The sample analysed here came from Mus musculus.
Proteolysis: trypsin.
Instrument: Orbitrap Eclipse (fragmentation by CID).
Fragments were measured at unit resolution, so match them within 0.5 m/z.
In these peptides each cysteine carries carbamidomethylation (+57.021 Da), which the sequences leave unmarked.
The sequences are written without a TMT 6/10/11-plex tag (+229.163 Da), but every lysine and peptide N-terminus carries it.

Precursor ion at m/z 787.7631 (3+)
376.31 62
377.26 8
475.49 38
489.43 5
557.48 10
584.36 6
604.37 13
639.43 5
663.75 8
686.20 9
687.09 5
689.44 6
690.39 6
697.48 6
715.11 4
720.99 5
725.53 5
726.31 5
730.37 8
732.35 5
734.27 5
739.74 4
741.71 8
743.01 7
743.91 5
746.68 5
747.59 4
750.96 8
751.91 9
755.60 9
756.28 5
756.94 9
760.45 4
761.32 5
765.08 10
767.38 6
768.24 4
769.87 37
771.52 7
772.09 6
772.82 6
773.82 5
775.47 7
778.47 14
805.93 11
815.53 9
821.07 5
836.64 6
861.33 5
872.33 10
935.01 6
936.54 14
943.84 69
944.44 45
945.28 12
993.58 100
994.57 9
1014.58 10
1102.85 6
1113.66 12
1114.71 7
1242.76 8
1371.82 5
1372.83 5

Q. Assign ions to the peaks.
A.
m/z 376.31: y1
m/z 475.49: y2
m/z 604.37: y3
m/z 732.35: y4
m/z 861.33: y5
m/z 584.36: b3
m/z 697.48: b4
m/z 1014.58: b7
m/z 1113.66: b8
m/z 557.48: b8^2+
m/z 1242.76: b9
m/z 1371.82: b10
m/z 686.20: b10^2+
m/z 750.96: b11^2+
m/z 815.53: b12^2+
m/z 943.84: b14^2+
m/z 993.58: b15^2+
m/z 935.01: b14-H2O^2+
m/z 377.26: y1 isotope
m/z 1114.71: b8 isotope
m/z 1372.83: b10 isotope

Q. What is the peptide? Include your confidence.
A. IQILTSEVEEEEQEVK (0.99)

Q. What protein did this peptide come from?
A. Centromere protein Q (Cenpq, Q9CPQ5), residues 183 to 198.

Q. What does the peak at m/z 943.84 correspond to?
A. m/z 943.84 is assigned as b14^2+, that is, the first 14 residues (IQILTSEVEEEEQE), charge 2+.

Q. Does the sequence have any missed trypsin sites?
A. It has none.

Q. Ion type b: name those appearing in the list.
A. b3, b4, b7, b8, b9, b10, b11, b12, b14 and b15.